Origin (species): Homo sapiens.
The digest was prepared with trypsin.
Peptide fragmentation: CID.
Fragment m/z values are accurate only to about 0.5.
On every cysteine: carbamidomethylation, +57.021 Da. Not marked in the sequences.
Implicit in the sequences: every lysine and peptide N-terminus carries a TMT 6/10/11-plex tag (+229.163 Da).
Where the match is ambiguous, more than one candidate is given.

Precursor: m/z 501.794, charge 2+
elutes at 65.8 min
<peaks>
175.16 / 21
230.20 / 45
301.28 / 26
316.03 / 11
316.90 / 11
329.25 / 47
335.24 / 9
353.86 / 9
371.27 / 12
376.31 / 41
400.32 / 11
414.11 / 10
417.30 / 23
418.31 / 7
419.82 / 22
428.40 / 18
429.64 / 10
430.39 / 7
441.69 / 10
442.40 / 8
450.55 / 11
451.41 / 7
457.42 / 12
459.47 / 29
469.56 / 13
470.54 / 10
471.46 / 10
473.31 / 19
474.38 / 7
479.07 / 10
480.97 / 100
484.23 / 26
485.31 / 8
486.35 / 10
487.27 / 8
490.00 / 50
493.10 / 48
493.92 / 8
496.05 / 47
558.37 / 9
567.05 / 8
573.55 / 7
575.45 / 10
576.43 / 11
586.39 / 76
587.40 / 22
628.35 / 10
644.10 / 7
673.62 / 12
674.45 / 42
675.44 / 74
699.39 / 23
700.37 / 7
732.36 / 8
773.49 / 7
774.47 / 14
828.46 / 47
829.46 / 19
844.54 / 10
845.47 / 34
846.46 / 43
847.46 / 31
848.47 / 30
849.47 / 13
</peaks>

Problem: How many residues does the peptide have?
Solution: 7 residues long.

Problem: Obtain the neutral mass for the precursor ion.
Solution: Neutral mass: 1001.573 Da; formula: (m/z − 1.00728) × 2.

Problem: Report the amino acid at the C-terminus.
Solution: Residue: arginine (R).

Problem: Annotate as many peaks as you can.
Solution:
175.16 → y1
301.28 → b1
417.30 → y3
418.31 → y3+i
473.31 → b3
474.38 → b3+i
493.10 → precursor-H2O^2
558.37 → a4
586.39 → b4
587.40 → y5
699.39 → b5
700.37 → b5+i
828.46 → b6
829.46 → b6+i

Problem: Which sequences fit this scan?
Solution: ADGLIER
Confidence: highly likely, 95%
Runners-up: none

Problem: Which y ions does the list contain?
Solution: y1, y3 and y5.

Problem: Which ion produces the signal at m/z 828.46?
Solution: m/z 828.46, ion b6, the first 6 residues (ADGLIE), charge 1+.

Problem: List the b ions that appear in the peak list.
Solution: b1, b3, b4, b5 and b6.

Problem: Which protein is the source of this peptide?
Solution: Lipoxygenase homology domain-containing protein 1 (LOXHD1, Q8IVV2), residues 403 to 409.